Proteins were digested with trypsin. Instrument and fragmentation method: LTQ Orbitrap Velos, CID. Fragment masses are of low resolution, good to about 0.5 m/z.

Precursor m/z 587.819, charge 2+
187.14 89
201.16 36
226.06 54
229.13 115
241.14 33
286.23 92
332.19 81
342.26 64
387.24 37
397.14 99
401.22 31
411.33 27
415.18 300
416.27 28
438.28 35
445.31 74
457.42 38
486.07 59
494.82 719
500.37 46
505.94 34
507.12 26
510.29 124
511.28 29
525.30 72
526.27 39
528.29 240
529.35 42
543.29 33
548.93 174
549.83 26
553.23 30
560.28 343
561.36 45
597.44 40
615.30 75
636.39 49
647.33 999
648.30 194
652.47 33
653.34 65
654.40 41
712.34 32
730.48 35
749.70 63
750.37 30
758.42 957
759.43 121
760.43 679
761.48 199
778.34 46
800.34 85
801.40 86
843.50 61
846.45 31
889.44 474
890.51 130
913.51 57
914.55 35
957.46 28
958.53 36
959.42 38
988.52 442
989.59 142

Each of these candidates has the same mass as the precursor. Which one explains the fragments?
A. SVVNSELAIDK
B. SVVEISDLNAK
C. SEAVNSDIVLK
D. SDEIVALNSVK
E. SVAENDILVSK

SVVEISDLNAK (B).

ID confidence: 0.99
Fragment ions: b2 at 187.14; y2-NH3 at 201.16; b3 at 286.23; y3 at 332.19; a4 at 387.24; b4-H2O at 397.14; b4 at 415.18; b4 isotope at 416.27; y4 at 445.31; y9++ at 494.82; b5-H2O at 510.29; b5-H2O isotope at 511.28; b5 at 528.29; b5 isotope at 529.35; y5-NH3 at 543.29; y5 at 560.28; y5 isotope at 561.36; b6 at 615.30; y6 at 647.33; y6 isotope at 648.30; b7-H2O at 712.34; b7 at 730.48; y7 at 760.43; y7 isotope at 761.48; b8 at 843.50; y8 at 889.44; y8 isotope at 890.51; b9 at 957.46; y9 at 988.52; y9 isotope at 989.59